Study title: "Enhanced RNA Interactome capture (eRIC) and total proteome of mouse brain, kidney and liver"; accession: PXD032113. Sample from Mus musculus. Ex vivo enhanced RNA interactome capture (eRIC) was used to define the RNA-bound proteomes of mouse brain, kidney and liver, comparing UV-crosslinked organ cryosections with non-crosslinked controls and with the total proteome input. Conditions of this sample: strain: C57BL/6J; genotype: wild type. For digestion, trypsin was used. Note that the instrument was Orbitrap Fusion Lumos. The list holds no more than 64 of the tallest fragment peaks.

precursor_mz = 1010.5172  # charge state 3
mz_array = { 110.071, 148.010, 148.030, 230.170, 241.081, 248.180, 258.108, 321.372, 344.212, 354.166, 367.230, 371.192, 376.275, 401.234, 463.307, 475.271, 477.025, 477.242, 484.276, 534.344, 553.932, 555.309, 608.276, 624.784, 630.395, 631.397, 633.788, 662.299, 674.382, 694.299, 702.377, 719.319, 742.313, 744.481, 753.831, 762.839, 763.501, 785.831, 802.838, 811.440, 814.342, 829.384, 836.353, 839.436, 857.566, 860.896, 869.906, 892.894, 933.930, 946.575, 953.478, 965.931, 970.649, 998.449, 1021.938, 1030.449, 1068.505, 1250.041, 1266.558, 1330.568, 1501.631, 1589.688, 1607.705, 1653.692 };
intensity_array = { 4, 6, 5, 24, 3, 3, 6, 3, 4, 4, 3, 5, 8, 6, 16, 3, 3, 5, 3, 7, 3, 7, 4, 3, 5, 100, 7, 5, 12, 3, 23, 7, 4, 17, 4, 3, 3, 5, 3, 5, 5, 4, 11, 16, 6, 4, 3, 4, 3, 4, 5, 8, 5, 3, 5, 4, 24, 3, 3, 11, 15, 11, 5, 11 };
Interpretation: (+229.16)-NGPGFHNDM(+15.99)DGNSTIQELLIPASK(+229.16)
Match confidence: 0.99
Molecular formula: C125[13C]8H211N33[15N]2O43S | Matched intensity: 74% | Backbone bonds with an ion: 19 of 23 | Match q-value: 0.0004 | Protein match: Far upstream element (FUSE) binding protein 3 (Fubp3, Q3TIX6) | Position in protein: 150-173 | Organism: Mus musculus | Order not fixed by the main ion series: P3-G4, S13-Q16
Fragment assignments:
- 110.071: imm. H
- 230.170: tag ion
- 258.108: int QE
- 344.212: b1
- 371.192: int IQE
- 376.275: y1
- 401.234: b2
- 463.307: y2
- 477.242: b7++
- 484.276: int IQEL
- 534.344: y3
- 555.309: b4
- 608.276: b9++
- 631.397: y4
- 674.382: a5
- 694.299: b11++
- 702.377: b5
- 742.313: b12-H2O++
- 744.481: y5
- 785.831: b13-H2O++
- 811.440: a6
- 836.353: b14-H2O++
- 839.436: b6
- 857.566: y6
- 892.894: b15-H2O++
- 953.478: b7
- 965.931: b16++
- 970.649: y7
- 1021.938: b17-NH3++
- 1030.449: b17++
- 1068.505: b8
- 1330.568: b10
- 1501.631: b12